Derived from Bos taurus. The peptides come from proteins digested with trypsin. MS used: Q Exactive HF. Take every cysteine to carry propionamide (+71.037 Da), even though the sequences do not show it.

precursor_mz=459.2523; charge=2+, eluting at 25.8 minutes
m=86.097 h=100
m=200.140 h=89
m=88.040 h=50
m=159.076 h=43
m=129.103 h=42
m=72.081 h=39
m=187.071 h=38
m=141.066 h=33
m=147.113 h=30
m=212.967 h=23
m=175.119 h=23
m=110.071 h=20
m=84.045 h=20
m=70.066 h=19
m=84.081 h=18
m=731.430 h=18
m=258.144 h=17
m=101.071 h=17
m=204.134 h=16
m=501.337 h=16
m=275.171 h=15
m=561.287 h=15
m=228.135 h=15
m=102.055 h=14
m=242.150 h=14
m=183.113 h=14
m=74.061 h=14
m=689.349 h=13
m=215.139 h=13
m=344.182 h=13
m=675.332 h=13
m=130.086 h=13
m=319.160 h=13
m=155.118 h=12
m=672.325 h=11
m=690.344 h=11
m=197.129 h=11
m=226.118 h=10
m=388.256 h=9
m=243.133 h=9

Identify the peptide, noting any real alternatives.
GETELIQK (0.99)

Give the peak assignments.
immonium T at 74.061, immonium E-H2O at 84.045, immonium K-NH3 at 84.081, immonium L/I at 86.097, immonium Q at 101.071, immonium E at 102.055, y1-H2O at 129.103, y1-NH3 at 130.086, y1 at 147.113, a2 at 159.076, b2 at 187.071, y2-NH3 at 258.144, y2 at 275.171, internal TEL at 344.182, y3 at 388.256, y4 at 501.337, y6 at 731.430

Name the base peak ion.
At m/z 86.097: immonium L/I, corresponding to the immonium ion of leucine or isoleucine.

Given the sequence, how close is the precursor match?
Against the calculated m/z of 459.2506, the error is +3.8 ppm.

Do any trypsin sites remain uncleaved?
Zero missed sites.